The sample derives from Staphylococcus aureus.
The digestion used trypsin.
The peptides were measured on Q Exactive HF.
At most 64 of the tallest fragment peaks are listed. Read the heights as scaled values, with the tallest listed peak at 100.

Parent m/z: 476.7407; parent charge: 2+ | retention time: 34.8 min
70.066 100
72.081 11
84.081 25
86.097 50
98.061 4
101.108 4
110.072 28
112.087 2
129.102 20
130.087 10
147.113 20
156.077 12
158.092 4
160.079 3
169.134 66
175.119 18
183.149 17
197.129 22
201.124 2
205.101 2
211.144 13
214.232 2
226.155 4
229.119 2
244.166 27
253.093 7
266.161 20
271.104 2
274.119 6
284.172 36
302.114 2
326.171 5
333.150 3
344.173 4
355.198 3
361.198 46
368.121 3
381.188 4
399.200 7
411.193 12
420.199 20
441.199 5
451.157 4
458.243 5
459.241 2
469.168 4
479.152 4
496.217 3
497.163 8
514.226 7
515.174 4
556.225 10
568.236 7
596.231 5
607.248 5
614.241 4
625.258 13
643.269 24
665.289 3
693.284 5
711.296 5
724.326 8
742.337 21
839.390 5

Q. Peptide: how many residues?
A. Peptide length = 8 residues.

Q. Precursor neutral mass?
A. Neutral mass = 2 × (m/z − 1.00728) = 951.467 Da.

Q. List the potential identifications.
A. LPVEDDHK
Probability correct: 0.99

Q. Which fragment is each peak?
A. imm. P (70.07); imm. V (72.08); imm. K-NH3 (84.08); imm. L/I (86.10); imm. K (101.11); imm. H (110.07); y1-H2O (129.10); y1-NH3 (130.09); y1 (147.11); int PV-CO (169.13); a2 (183.15); int PV (197.13); int VE-CO (201.12); b2 (211.14); int VE (229.12); int DH (253.09); y2-H2O (266.16); y2 (284.17); int PVE (326.17); int DDH (368.12); y3-H2O (381.19); y3 (399.20); y7-H2O^2+ (411.19); y7^2+ (420.20); int PVED (441.20); y4-H2O (496.22); int EDDH (497.16); y4 (514.23); int PVEDD (556.23); y5-H2O (625.26); y5 (643.27); int PVEDDH (693.28); y6-H2O (724.33); y6 (742.34); y7 (839.39)

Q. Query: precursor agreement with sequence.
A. A theoretical m/z of 476.7404 puts the error at +0.7 ppm.

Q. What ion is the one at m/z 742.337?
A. m/z 742.337 represents y6, namely the last 6 residues (VEDDHK), charge 1+.

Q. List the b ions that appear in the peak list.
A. b2.

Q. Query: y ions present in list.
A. y1, y2, y3, y4, y5, y6 and y7.